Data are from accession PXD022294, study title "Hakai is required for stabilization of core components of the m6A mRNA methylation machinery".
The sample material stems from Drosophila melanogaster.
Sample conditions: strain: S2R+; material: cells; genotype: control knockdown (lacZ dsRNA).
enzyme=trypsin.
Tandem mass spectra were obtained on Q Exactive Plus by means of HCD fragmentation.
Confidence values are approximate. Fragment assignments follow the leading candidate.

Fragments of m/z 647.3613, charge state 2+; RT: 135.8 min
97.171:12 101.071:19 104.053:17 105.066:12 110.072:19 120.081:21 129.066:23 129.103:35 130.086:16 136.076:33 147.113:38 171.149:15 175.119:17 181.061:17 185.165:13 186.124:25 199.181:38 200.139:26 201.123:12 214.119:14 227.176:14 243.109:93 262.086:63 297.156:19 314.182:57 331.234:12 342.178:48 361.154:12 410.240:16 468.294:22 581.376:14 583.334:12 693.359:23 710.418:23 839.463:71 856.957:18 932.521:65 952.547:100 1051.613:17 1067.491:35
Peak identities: y1 at 147.11 | y3 at 331.23 | y4 at 468.29 | y5 at 581.38 | y6 at 710.42 | y7 at 839.46 | y8 at 952.55 | y9 at 1051.61 | y10++ at 583.33 | b2 at 129.07 | b3 at 243.11 | b4 at 342.18 | y1-H2O at 129.10 | y1-NH3 at 130.09 | a2 at 101.07 | a4 at 314.18 | int NV-CO at 186.12 | int NV at 214.12 | immonium H at 110.07
Top hit: GANVLEELHAIK
Estimated confidence: 0.99
Other candidates: none in contention
PTMs: none
Molecular formula: C57H96N16O18
Error: -0.6 ppm
Explained intensity: 57%
Backbone bonds with an ion: 9 of 11
Stretches of unproven order: G1-A2, A10-I11